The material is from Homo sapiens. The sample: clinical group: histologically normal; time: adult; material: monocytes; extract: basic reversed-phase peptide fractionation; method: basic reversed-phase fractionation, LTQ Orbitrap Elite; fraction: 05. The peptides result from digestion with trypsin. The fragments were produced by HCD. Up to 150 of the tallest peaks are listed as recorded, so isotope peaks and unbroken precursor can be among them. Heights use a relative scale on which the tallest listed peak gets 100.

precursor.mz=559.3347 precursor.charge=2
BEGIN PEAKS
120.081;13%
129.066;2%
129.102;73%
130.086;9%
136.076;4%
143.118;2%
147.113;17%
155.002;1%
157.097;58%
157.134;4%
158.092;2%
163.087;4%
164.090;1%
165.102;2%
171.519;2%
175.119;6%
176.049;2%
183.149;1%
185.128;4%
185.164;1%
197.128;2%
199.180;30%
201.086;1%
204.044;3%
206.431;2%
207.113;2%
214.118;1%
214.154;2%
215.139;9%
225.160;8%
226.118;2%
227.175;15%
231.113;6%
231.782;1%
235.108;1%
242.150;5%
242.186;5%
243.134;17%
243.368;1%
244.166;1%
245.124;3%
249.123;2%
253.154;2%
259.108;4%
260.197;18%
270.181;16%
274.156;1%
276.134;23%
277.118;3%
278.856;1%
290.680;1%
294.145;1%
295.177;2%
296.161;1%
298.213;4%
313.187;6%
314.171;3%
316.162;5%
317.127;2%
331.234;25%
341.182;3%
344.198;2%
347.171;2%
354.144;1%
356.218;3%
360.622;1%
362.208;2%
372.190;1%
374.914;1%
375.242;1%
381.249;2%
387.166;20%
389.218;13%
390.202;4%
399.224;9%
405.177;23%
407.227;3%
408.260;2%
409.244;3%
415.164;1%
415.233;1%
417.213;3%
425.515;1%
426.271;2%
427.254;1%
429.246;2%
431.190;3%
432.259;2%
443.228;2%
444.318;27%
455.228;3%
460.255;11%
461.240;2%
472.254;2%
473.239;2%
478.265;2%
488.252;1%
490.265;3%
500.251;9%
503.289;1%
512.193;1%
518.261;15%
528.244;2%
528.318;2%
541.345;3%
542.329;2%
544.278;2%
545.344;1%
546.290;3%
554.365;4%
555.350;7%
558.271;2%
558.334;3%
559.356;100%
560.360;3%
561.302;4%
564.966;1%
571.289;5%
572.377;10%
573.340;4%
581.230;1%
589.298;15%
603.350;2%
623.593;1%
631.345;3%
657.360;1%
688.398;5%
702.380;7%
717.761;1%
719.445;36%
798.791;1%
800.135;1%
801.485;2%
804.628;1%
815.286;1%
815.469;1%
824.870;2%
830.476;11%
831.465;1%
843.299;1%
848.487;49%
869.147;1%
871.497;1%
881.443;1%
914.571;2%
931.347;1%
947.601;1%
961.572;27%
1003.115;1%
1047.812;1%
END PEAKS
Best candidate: [+43.0058]-LLEFQLALK
How sure: secure, 99%
PTMs: carbamylation on the N-terminus; Calculated mass: 1116.6543 Da; Matched intensity: 60%; Bonds covered: 8 of 8; Protein match: Stress-induced-phosphoprotein 1 (STIP1, P31948); Position in protein: 407-415; Order taken from the database: none
Explained peaks:
  120.081 F immonium
  129.102 a1
  130.086 y1-NH3
  147.113 y1
  157.097 b1
  157.134 internal LA-CO
  185.128 internal LA
  214.154 internal QL-CO
  215.139 internal LE-CO
  242.150 internal QL
  242.186 a2
  243.134 internal LE
  249.123 internal EF-CO
  259.108 internal EF-H2O
  260.197 y2
  270.181 b2
  276.134 internal FQ
  277.118 internal EF
  298.213 internal LAL
  313.187 internal QLA
  331.234 y3
  372.190 internal LEF-H2O
  387.166 internal EFQ-H2O
  389.218 internal FQL
  390.202 internal LEF
  399.224 b3
  405.177 internal EFQ
  426.271 internal QLAL
  444.318 y4
  460.255 internal FQLA
  518.261 internal LEFQ
  546.290 b4
  555.350 y5-NH3
  572.377 y5
  719.445 y6
  830.476 y7-H2O
  831.465 y7-NH3
  848.487 y7
  961.572 y8